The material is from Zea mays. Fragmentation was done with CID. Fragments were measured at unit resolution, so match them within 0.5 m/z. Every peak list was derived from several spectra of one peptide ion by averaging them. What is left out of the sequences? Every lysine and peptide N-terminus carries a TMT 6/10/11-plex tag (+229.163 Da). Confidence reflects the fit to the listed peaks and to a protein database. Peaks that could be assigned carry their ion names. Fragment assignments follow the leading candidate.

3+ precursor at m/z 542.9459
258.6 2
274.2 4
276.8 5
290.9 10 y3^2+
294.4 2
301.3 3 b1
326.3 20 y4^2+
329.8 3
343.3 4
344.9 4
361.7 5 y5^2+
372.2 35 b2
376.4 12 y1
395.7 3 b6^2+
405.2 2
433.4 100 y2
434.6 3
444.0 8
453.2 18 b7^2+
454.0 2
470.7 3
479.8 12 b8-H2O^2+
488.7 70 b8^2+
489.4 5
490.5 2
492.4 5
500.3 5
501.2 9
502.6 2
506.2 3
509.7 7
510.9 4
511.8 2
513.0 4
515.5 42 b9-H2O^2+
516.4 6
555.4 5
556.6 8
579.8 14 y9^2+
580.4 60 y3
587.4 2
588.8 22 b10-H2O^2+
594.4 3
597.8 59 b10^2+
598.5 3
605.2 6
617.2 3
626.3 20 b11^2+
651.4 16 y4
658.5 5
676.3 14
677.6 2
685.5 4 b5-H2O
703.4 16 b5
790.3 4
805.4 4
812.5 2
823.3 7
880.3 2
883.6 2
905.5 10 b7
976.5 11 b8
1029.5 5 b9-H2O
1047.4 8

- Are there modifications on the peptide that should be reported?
  Yes. Modification(s): oxidation on M5 and oxidation on M10.

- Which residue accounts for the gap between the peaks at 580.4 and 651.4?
  The spacing of 71.0 matches alanine (A), whose residue mass is 71.0.

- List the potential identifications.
  AAPSM(+15.99)SDAAM(+15.99)GK, 99%

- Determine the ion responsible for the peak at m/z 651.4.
  m/z 651.4 is labelled y4, which refers to the last 4 residues (AMGK), charge 1+.

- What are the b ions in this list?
  b1, b2, b5, b6, b7, b8, b10 and b11.

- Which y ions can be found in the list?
  y1, y2, y3, y4, y5 and y9.